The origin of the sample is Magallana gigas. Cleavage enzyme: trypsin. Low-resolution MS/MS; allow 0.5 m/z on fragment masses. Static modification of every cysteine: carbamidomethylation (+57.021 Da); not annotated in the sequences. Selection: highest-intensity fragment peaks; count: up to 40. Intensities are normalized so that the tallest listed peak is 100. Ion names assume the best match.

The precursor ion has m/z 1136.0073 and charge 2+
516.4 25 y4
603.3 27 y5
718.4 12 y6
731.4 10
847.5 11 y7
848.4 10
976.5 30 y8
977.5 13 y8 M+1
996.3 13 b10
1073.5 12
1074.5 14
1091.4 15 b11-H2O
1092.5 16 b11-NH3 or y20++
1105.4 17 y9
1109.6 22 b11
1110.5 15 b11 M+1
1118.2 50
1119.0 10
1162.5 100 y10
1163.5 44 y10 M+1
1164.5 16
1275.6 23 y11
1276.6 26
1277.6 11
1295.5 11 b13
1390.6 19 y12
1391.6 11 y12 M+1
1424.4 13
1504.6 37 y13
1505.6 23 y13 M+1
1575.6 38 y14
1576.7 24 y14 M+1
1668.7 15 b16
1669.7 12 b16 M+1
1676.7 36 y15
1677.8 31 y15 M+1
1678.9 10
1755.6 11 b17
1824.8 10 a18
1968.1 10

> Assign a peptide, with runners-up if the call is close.
SGTTTFTANDIGEEEDSPMIR [0.99]

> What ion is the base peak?
The ion y10 gives the peak at m/z 1162.5; it corresponds to the last 10 residues (GEEEDSPMIR), charge 1+.

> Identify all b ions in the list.
b10, b11, b13, b16 and b17.

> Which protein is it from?
Sortilin-related receptor (CGI_10011205, K1QXA9), residues 2054 to 2074 (shared; other genes: 1).